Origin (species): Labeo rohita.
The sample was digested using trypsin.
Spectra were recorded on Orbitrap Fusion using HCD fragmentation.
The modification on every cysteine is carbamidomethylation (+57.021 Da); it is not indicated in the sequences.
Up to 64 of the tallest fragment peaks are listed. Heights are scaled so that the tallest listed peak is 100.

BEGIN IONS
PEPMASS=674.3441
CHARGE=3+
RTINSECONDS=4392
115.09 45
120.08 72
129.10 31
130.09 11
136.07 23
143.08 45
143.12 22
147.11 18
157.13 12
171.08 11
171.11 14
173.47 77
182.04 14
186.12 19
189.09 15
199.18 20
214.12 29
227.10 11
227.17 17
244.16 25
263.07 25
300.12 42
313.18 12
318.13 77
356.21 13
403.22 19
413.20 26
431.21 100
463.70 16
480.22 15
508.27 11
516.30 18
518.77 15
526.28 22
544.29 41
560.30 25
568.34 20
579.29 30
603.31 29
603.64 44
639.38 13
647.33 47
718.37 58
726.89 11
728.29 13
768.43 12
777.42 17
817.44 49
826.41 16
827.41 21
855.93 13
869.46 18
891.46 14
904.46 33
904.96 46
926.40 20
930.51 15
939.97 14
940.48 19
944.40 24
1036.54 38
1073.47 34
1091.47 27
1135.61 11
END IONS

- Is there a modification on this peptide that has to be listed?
  No modifications to list.

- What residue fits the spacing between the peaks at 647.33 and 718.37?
  The spacing of 71.04 matches alanine (A), whose residue mass is 71.04.

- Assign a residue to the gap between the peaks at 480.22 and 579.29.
  Peak-to-peak difference 99.07; matches valine (V), residue mass 99.07.

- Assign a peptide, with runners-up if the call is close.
  1) NDHLVYDSFIVASGENLK 90%

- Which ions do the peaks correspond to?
  147.11 = y1, 560.30 = y5, 647.33 = y6, 718.37 = y7, 817.44 = y8, 930.51 = y9, 480.22 = b4, 579.29 = b5, 944.40 = b8, 1091.47 = b9, 129.10 = y1-H2O, 130.09 = y1-NH3, 926.40 = b8-H2O, 463.70 = b8-H2O²⁺, 1073.47 = b9-H2O, 120.08 = Imm-F, 136.07 = Imm-Y

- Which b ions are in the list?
  b4, b5, b8 and b9.

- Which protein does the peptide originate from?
  Methyltransferase-like protein 7A (H4Q32_012273, A0ABQ8MLJ4), residues 95 to 112; the same sequence is also encoded elsewhere (other genes: 3).

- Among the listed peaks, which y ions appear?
  y1, y5, y6, y7, y8 and y9.